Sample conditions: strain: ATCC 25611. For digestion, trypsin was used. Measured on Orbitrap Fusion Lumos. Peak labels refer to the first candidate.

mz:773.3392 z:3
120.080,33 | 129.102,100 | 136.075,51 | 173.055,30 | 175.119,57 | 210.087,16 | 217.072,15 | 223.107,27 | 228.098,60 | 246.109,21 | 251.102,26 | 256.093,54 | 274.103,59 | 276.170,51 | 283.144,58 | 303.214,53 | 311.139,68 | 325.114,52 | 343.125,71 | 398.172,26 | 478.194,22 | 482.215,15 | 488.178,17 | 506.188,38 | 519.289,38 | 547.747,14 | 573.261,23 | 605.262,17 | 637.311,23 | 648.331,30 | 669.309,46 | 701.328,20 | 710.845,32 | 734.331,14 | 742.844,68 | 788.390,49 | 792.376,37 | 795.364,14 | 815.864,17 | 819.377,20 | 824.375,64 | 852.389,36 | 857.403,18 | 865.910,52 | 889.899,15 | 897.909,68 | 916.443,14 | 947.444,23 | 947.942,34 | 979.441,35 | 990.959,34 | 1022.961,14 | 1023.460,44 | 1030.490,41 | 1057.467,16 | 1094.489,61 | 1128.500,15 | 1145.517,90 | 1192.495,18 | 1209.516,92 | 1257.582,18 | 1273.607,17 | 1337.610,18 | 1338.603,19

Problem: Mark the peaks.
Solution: [(120.08, "imm. F"), (136.08, "imm. Y"), (173.06, "b(2)"), (175.12, "y(1)"), (223.11, "internal SY-CO"), (246.11, "a(3)"), (251.10, "internal SY"), (256.09, "b(3)-H2O"), (274.10, "b(3)"), (276.17, "internal FK"), (283.14, "internal YF-CO"), (303.21, "y(2)"), (311.14, "internal YF"), (343.13, "b(4)-H2O"), (398.17, "internal SYF"), (482.22, "y(8)-NH3++"), (506.19, "b(5)-H2O"), (519.29, "y(4)"), (547.75, "y(9)++"), (573.26, "y(10)-CH4SO++"), (605.26, "y(10)++"), (637.31, "y(11)-CH4SO++"), (648.33, "y(5)"), (669.31, "y(11)++"), (710.85, "y(12)-CH4SO++"), (734.33, "y(12)-NH3++"), (742.84, "y(12)++"), (788.39, "y(7)-CH4SO"), (792.38, "y(13)-CH4SO++"), (795.36, "y(6)"), (815.86, "y(13)-NH3++"), (824.38, "y(13)++"), (852.39, "y(7)"), (865.91, "y(14)-CH4SO++"), (897.91, "y(14)++"), (916.44, "y(8)-CH4SO"), (947.44, "y(15)-CH4SO++"), (947.94, "y(15)-CH4SO++ isotope"), (979.44, "y(15)++"), (990.96, "y(16)-CH4SO++"), (1022.96, "y(16)++"), (1030.49, "y(9)-CH4SO"), (1094.49, "y(9)"), (1145.52, "y(10)-CH4SO"), (1192.50, "y(10)-NH3"), (1209.52, "y(10)"), (1273.61, "y(11)-CH4SO"), (1337.61, "y(11)"), (1338.60, "y(11) isotope")]

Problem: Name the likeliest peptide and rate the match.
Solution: DGTSYFYFKN[Deamidated]NQGM[Oxidation]ESEKR, very strong

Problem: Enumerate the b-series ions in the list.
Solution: b2 and b3.

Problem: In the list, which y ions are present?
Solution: y1, y2, y4, y5, y6, y7, y9, y10, y11, y12, y13, y14, y15 and y16.

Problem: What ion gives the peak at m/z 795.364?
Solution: What appears at m/z 795.364 is y(6), namely the last 6 residues (MESEKR), charge 1+.